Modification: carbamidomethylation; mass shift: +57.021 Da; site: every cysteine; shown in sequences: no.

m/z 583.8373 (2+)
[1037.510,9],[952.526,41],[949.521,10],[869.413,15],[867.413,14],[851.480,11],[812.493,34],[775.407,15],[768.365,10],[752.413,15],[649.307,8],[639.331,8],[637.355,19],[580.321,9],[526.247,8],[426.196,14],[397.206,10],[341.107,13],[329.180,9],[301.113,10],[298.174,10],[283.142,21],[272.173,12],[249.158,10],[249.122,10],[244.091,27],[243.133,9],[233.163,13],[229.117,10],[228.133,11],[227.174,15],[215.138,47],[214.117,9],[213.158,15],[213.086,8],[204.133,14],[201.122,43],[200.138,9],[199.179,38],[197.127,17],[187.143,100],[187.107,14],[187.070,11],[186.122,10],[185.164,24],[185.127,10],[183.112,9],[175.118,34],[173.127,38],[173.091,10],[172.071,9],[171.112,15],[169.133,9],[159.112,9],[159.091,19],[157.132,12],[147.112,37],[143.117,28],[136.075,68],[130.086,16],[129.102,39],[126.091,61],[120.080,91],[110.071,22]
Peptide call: TITVLIESYK, almost certain
Modified residues: none
Molecular formula: C54H91N11O17
Calculated monoisotopic mass: 1165.6594 Da
Error: +0.5 ppm
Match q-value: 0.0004
Assigned peaks: 129.102 [y1-H2O], 130.086 [y1-NH3], 136.075 [immonium Y], 147.112 [y1], 187.143 [a2], 197.127 [b2-H2O], 215.138 [b2], 298.174 [b3-H2O], 397.206 [y3], 526.247 [y4], 639.331 [y5], 752.413 [y6], 851.480 [y7], 952.526 [y8]

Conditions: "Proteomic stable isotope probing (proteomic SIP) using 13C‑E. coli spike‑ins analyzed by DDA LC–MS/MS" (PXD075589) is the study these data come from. Fecal and culture pellets lysed in SDS/DTT with sonication, TCA/acetone precipitation, urea resolubilisation, iodoacetamide alkylation, FASP trypsin digestion, desalting; spike-in mixes analysed by nanoLC-MS/MS (XSelect CSH C18) on Orbitrap Fusion in DDA mode. The peptides come from proteins digested with trypsin. Fragmentation: HCD; instrument: Orbitrap Fusion.